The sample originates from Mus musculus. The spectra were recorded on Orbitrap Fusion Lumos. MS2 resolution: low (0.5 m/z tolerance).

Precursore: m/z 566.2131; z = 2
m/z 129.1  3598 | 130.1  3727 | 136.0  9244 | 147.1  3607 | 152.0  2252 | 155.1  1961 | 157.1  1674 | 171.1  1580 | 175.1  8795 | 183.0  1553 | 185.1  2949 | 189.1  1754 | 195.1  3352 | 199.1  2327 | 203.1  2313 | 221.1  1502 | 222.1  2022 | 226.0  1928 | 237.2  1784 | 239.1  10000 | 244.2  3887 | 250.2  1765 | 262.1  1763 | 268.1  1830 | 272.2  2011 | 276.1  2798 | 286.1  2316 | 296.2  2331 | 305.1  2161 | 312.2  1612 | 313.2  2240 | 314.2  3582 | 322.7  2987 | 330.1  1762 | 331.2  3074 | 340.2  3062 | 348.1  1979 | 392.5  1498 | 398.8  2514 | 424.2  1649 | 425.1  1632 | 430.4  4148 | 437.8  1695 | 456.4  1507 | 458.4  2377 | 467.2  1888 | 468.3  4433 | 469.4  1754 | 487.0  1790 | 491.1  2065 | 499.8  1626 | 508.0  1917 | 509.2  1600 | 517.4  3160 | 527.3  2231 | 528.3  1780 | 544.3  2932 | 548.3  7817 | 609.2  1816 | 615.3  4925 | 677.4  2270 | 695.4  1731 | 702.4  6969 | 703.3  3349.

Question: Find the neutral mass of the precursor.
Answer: By the relation M = (m/z − 1.00728) × 2, M is 1130.412 Da.

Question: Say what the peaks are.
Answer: y1 at 147.1, y2 at 262.1, b2 at 203.1, y1-H2O at 129.1, y3-H3PO4 at 331.2, y4-H3PO4 at 430.4, y5-H3PO4 at 544.3, y6-H3PO4 at 615.3, y7-H3PO4 at 702.4, b2-H2O at 185.1, b3-H2O at 314.2, a2 at 175.1, precursor-H3PO4²⁺ at 517.4

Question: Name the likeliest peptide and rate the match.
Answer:
- DSESANVS(+79.97)DK - 0.98

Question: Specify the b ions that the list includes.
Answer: b2.

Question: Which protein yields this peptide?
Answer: LIM/homeobox protein Lhx1 (Lhx1, P63006), residues 155 to 164.